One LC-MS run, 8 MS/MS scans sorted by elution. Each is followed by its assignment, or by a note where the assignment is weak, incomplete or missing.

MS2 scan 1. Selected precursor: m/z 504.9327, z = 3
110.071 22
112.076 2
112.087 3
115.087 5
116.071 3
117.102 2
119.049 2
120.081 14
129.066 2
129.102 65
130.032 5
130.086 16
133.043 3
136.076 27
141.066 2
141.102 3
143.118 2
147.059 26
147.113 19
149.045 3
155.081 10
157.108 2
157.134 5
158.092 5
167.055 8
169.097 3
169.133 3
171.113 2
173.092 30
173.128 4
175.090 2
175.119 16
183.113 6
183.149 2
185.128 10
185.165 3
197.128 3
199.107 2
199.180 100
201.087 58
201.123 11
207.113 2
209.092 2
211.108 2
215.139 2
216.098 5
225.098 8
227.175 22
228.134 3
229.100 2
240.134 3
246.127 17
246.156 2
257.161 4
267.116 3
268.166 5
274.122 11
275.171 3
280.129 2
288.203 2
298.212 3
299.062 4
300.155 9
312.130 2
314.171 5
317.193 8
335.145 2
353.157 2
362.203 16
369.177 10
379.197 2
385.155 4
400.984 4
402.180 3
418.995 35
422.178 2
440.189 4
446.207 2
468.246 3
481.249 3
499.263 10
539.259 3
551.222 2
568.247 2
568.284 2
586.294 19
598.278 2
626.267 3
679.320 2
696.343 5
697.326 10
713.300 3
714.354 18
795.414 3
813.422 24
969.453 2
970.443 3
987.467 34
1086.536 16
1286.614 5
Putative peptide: LIAEVC(pam)VQSHSQK [0.90]
Elemental formula: C64H109N19O21S
Calculated mass: 1511.7766 Da
Explained intensity: 66%
Source protein: 40S ribosomal protein S25 (PF3D7_1421200, Q8ILN8)
Species: Plasmodium falciparum
Explained peaks:
| m/z | ion |
|---|---|
| 199.180 | a2 |
| 129.102 | y1-H2O |
| 201.087 | internal-AE |
| 987.467 | y8 |
| 173.092 | y3-NH3^2 |
| 813.422 | y7 |
| 110.071 | H immonium |
| 227.175 | b2 |
| 586.294 | y5 |
| 147.113 | y1 |
| 714.354 | y6 |
| 246.127 | internal-VC(pam)-CO |
| 362.203 | y3 |
| 130.086 | y1-NH3 |
| 1086.536 | y9 |
| 274.122 | internal-VC(pam) |
| 499.263 | y4 |
| 697.326 | y6-NH3 |
| 185.128 | internal-IA |
| 300.155 | internal-AEV |
| 225.098 | internal-SH |
| 1286.614 | y11 |
| 157.134 | internal-IA-CO |
| 216.098 | internal-QS |
| 314.171 | internal-IAE |
| 696.343 | y6-H2O |
| 440.189 | internal-QSHS |
| 257.161 | y2-H2O |
| 481.249 | y4-H2O |
| 275.171 | y2 |
| 795.414 | y7-H2O |
| 402.180 | internal-C(pam)VQ |
| 228.134 | internal-VQ |
| 298.212 | b3 |
| 970.443 | y8-NH3 |
| 568.284 | y5-H2O |
| 353.157 | internal-QSH |
| 335.145 | internal-QSH-H2O |
| 312.130 | internal-SHS |
| 969.453 | y8-H2O |

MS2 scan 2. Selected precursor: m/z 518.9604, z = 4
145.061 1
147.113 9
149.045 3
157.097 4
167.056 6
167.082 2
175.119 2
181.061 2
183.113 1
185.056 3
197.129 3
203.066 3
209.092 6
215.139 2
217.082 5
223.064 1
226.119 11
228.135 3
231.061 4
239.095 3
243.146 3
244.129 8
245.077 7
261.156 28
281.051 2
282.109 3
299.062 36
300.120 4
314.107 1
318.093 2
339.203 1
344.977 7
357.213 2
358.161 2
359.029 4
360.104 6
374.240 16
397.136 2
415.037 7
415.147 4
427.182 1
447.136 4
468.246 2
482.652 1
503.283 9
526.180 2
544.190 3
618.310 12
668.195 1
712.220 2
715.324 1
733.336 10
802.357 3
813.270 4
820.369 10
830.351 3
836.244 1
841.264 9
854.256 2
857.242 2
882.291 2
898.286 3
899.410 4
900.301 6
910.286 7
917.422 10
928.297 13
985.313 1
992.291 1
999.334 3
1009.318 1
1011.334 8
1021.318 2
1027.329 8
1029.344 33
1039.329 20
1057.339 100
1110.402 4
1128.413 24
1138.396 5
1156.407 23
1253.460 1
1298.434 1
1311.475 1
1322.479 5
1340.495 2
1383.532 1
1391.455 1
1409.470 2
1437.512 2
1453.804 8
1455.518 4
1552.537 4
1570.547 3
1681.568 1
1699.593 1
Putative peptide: GSQNTEGESEVPSDDEINK with a calcium ion in place of two protons (+37.947 Da); the site is not settled [0.90]
Source protein: High molecular weight rhoptry protein 2 (RhopH2, C0H571)
Species: Plasmodium falciparum
Explained peaks:
| m/z | ion |
|---|---|
| 1057.339 | b10 |
| 1029.344 | a10 |
| 261.156 | y2 |
| 1128.413 | a11 |
| 1156.407 | b11 |
| 1039.329 | b10-H2O |
| 374.240 | y3 |
| 928.297 | b9 |
| 618.310 | y5 |
| 917.422 | y8 |
| 820.369 | y7 |
| 733.336 | y6 |
| 503.283 | y4 |
| 841.264 | b8 |
| 147.113 | y1 |
| 244.129 | y2-NH3 |
| 245.077 | internal-DE |
| 910.286 | b9-H2O |
| 900.301 | a9 |
| 360.104 | internal-DDE |
| 1322.479 | b13-H2O |
| 1138.396 | b11-H2O |
| 217.082 | internal-ES |
| 1455.518 | b14 |
| 415.147 | internal-PSDD |
| 231.061 | internal-DD |
| 813.270 | a8 |
| 300.120 | internal-PSD |
| 447.136 | internal-SDDE |
| 1552.537 | b15-H2O |
| 899.410 | y8-H2O |
| 228.135 | internal-IN |
| 185.056 | internal-SD-H2O |
| 282.109 | internal-PSD-H2O |
| 1570.547 | b15 |
| 802.357 | y7-H2O |
| 243.146 | y2-H2O |
| 544.190 | internal-PSDDE |
| 203.066 | internal-SD |
| 197.129 | internal-VP |
| 318.093 | internal-SDD |
| 358.161 | internal-DEI |
| 712.220 | b7 |
| 1437.512 | b14-H2O |
| 357.213 | y3-NH3 |
| 1340.495 | b13 |
| 1253.460 | b12 |
| 145.061 | b2 |
| 1681.568 | b16-H2O |
| 715.324 | y6-H2O |
| 1699.593 | b16 |

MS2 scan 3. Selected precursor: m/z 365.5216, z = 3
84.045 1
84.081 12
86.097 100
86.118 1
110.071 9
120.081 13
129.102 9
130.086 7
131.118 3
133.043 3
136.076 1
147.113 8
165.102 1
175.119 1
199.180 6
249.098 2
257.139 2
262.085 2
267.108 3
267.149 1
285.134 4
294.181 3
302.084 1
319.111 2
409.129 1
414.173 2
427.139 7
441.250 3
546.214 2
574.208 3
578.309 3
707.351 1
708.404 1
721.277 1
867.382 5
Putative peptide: IIC(cam)EHFFK with an M+1 precursor [0.99]
Elemental formula: C52H76N12O12S
Calculated mass: 1092.5426 Da
Explained intensity: 91%
Source protein: RNA 3'-terminal phosphate cyclase-like protein, putative (PF3D7_1471000, Q8I717)
Species: Plasmodium falciparum
Explained peaks:
| m/z | ion |
|---|---|
| 86.097 | L/I immonium |
| 120.081 | F immonium |
| 84.081 | K-NH3 immonium |
| 110.071 | H immonium |
| 129.102 | y1-H2O |
| 147.113 | y1 |
| 130.086 | y1-NH3 |
| 427.139 | internal-C(cam)EH |
| 199.180 | a2 |
| 867.382 | y6 |
| 285.134 | internal-HF |
| 294.181 | y2 |
| 574.208 | internal-C(cam)EHF |
| 133.043 | C(cam) immonium |
| 578.309 | y4 |
| 441.250 | y3 |
| 267.108 | internal-EH |
| 257.139 | internal-HF-CO |
| 249.098 | internal-EH-H2O |
| 707.351 | y5 |
| 84.045 | E-H2O immonium |
| 409.129 | internal-C(cam)EH-H2O |

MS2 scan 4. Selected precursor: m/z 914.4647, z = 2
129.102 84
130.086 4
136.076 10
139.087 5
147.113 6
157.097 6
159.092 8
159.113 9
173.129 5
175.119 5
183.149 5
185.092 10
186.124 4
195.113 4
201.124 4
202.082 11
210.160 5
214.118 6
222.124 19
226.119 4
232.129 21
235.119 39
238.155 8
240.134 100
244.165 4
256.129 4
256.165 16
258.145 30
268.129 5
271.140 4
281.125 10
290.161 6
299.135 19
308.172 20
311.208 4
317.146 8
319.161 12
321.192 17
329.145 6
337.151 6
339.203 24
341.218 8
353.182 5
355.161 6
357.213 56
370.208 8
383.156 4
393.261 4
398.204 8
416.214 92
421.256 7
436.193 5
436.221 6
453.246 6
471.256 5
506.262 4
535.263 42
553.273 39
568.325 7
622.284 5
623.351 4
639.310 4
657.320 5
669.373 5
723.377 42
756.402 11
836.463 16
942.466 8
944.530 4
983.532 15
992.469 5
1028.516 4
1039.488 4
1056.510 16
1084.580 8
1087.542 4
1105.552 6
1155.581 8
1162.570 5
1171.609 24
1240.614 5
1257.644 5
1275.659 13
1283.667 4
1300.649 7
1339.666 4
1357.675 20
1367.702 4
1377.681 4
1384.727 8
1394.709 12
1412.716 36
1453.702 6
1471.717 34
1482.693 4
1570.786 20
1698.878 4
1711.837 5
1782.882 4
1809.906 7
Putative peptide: EKVNGESTFIGIHPSNV [0.99]
Elemental formula: C80H126N22O27
Calculated mass: 1826.9163 Da
Explained intensity: 68%
Source protein: 60S ribosomal protein L26, putative (PF3D7_0312800, O77364)
Species: Plasmodium falciparum
Explained peaks:
| m/z | ion |
|---|---|
| 240.134 | b2-H2O |
| 416.214 | y4 |
| 357.213 | b3 |
| 535.263 | y5-H2O |
| 723.377 | y7 |
| 235.119 | internal-HP |
| 553.273 | y5 |
| 1412.716 | b13 |
| 1471.717 | y14 |
| 258.145 | b2 |
| 339.203 | b3-H2O |
| 1171.609 | y11 |
| 232.129 | y2 |
| 1570.786 | y15 |
| 1357.675 | y13 |
| 308.172 | internal-GIH |
| 299.135 | internal-PSN |
| 836.463 | y8 |
| 983.532 | y9 |
| 1275.659 | b12 |
| 319.161 | y3 |
| 1394.709 | b13-H2O |
| 202.082 | internal-SN |
| 185.092 | internal-PS |
| 281.125 | internal-PSN-H2O |
| 1384.727 | a13 |
| 1084.580 | y10 |
| 398.204 | y4-H2O |
| 1300.649 | y12 |
| 421.256 | internal-IGIH |
| 214.118 | y2-H2O |
| 157.097 | internal-PS-CO |
| 453.246 | b4-H2O |
| 1453.702 | y14-H2O |
| 1105.552 | b10 |
| 436.193 | internal-HPSN |
| 1257.644 | b12-H2O |
| 1162.570 | b11 |
| 471.256 | b4 |
| 657.320 | b6 |
| 992.469 | b9 |
| 639.310 | b6-H2O |
| 1087.542 | b10-H2O |
| 271.140 | internal-VNG |
| 1698.878 | y16 |
| 1339.666 | y13-H2O |

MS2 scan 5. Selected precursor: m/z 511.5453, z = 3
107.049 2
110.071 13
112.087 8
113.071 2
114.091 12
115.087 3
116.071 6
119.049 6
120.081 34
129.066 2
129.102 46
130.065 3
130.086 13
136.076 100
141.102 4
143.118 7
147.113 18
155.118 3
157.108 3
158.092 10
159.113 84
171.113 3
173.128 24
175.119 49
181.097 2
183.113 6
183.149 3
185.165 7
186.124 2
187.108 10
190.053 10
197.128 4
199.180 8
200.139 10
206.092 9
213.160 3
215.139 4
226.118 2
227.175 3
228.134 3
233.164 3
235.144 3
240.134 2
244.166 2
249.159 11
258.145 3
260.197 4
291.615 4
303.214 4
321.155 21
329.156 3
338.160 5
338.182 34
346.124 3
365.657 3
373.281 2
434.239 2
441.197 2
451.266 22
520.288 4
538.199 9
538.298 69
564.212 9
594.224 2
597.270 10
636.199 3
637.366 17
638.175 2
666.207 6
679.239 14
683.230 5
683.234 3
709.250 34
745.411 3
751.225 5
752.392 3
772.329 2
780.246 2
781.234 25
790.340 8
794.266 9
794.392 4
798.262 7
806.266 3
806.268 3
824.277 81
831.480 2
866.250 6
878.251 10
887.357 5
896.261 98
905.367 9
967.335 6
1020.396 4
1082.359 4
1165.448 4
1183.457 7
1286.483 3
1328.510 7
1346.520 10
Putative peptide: SVYYDDDVSLYR with a calcium ion in place of two protons (+37.947 Da); the site is not settled [0.90]
Source protein: High molecular weight rhoptry protein 2 (RhopH2, C0H571)
Species: Plasmodium falciparum
Explained peaks:
| m/z | ion |
|---|---|
| 136.076 | Y immonium |
| 896.261 | b7 |
| 159.113 | a2 |
| 538.298 | y4 |
| 175.119 | y1 |
| 338.182 | y2 |
| 781.234 | b6 |
| 451.266 | y3 |
| 321.155 | y2-NH3 |
| 637.366 | y5 |
| 158.092 | y1-NH3 |
| 187.108 | b2 |
| 1346.520 | y10 |
| 878.251 | b7-H2O |
| 905.367 | y7 |
| 112.087 | R-NH3 immonium |
| 1183.457 | y9 |
| 1328.510 | y10-H2O |
| 887.357 | y7-H2O |
| 520.288 | y4-H2O |
| 1020.396 | y8 |
| 1082.359 | b9 |
| 1165.448 | y9-H2O |
| 752.392 | y6 |
| 157.108 | y1-H2O |
| 434.239 | y3-NH3 |

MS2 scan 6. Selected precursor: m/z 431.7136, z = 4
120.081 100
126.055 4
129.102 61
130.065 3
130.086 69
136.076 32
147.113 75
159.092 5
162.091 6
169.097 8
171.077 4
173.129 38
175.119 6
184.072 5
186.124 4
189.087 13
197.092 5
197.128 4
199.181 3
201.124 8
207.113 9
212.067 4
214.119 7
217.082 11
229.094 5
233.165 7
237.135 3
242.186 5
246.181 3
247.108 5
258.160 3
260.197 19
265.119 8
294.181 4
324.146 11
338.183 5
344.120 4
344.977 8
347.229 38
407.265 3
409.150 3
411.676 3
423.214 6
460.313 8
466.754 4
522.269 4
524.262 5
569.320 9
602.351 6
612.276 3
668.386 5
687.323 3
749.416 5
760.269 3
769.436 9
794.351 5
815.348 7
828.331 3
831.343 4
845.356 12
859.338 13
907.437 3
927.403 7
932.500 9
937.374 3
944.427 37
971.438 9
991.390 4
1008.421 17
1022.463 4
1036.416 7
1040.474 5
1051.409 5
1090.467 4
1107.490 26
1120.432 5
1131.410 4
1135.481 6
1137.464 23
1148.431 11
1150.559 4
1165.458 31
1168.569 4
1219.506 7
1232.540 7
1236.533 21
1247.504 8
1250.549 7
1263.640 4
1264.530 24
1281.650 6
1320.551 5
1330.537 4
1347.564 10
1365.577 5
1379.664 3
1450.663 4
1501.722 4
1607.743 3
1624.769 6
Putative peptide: unidentified

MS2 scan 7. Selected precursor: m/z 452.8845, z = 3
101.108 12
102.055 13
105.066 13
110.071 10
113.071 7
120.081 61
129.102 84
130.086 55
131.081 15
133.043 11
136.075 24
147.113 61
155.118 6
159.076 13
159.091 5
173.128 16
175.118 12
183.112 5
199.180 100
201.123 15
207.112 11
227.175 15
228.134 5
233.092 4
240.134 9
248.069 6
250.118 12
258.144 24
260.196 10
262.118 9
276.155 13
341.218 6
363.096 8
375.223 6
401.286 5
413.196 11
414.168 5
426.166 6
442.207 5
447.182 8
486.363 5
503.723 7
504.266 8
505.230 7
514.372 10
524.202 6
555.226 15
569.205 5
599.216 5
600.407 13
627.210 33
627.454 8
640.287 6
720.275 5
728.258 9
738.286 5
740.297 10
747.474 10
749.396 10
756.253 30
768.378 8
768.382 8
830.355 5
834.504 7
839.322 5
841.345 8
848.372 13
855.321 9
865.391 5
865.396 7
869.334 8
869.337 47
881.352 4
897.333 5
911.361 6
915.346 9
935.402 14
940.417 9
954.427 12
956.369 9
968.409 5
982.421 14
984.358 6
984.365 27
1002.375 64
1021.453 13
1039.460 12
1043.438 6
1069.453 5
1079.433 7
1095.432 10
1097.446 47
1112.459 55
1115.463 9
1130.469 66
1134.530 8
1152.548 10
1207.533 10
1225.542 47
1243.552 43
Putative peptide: LLSC(cam)DLIEVEK with a calcium ion in place of two protons (+37.947 Da) (unlocalised) [0.90]
Source protein: 40S ribosomal protein S7 (PF3D7_1302800, Q8IET7)
Species: Plasmodium falciparum
Explained peaks:
| m/z | ion |
|---|---|
| 199.180 | a2 |
| 129.102 | y1-H2O |
| 1130.469 | y9 |
| 147.113 | y1 |
| 130.086 | y1-NH3 |
| 1112.459 | y9-H2O |
| 1225.542 | y10-H2O |
| 1243.552 | y10 |
| 627.210 | b5 |
| 258.144 | y2-H2O |
| 227.175 | b2 |
| 982.421 | b8 |
| 276.155 | y2 |
| 102.055 | E immonium |
| 954.427 | a8 |
| 101.108 | K immonium |
| 133.043 | C(cam) immonium |
| 740.297 | b6 |
| 504.266 | y4 |
| 865.396 | y7-H2O |
| 375.223 | y3 |
| 1043.438 | y8 |
| 599.216 | a5 |
| 442.207 | y7^2 |

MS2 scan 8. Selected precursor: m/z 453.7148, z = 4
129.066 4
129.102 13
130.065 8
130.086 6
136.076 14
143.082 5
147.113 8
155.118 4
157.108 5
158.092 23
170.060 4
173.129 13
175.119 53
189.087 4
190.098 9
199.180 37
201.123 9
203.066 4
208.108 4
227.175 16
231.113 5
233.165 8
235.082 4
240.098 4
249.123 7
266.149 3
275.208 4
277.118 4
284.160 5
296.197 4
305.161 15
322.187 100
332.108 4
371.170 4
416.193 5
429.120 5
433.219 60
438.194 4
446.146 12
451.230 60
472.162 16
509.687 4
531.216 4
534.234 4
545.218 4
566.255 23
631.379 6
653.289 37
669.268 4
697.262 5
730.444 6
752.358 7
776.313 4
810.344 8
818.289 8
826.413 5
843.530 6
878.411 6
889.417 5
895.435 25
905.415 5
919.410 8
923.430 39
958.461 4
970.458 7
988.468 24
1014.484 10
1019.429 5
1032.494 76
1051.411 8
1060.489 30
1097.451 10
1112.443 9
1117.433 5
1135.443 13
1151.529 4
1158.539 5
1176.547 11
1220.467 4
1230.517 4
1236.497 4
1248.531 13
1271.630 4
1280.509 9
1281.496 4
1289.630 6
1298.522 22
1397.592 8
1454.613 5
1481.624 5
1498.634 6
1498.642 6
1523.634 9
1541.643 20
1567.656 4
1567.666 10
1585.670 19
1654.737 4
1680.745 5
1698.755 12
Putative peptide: no confident match

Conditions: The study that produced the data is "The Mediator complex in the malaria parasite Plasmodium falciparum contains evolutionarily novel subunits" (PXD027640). Sample from Plasmodium falciparum 3D7. Conditions of this sample: strain: 3D7; genotype: PfMed31 HA-tagged; treatment: bait: PfMed31-HA. Digested with trypsin. The mass spectrometer was Q Exactive.